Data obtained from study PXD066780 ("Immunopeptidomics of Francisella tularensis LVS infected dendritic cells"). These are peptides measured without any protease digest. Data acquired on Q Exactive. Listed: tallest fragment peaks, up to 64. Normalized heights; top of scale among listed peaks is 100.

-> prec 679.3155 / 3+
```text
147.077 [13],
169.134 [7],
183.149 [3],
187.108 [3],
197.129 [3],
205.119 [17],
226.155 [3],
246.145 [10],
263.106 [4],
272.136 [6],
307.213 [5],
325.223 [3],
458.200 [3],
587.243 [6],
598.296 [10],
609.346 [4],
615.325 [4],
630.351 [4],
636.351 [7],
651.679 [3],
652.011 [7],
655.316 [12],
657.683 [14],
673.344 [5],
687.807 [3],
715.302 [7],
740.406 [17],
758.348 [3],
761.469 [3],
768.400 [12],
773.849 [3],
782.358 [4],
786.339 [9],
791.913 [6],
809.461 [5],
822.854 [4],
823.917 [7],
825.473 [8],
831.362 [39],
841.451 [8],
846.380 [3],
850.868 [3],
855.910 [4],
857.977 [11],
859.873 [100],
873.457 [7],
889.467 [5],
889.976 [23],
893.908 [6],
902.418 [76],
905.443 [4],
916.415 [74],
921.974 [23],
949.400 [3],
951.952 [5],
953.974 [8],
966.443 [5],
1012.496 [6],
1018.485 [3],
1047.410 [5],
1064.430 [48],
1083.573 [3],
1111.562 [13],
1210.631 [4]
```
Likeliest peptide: RDGEEAGAYDGPRTADGIVS
Conf.: secure
Chemical formula: C83H130N26O34
Calculated monoisotopic mass: 2034.9243 Da
Mass error: +0.2 ppm
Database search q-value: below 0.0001
From protein: Protein disulfide-isomerase A3 (Pdia3, P27773)
Protein positions: 107-126
Organism: Mus musculus
Observed mass: 2034.925 Da
Peaks accounted for: 187.108 [y2-18] | 205.119 [y2] | 272.136 [b2] | 458.200 [b4] | 587.243 [b5] | 598.296 [int(PRTADG)] | 687.807 [b13^2] | 715.302 [b7] | 758.348 [a8] | 773.849 [b15^2] | 786.339 [b8] | 822.854 [b16-17^2] | 831.362 [b16^2] | 850.868 [b17-18^2] | 859.873 [b17^2] | 916.415 [b18^2] | 949.400 [b9] | 1047.410 [b10-17] | 1064.430 [b10]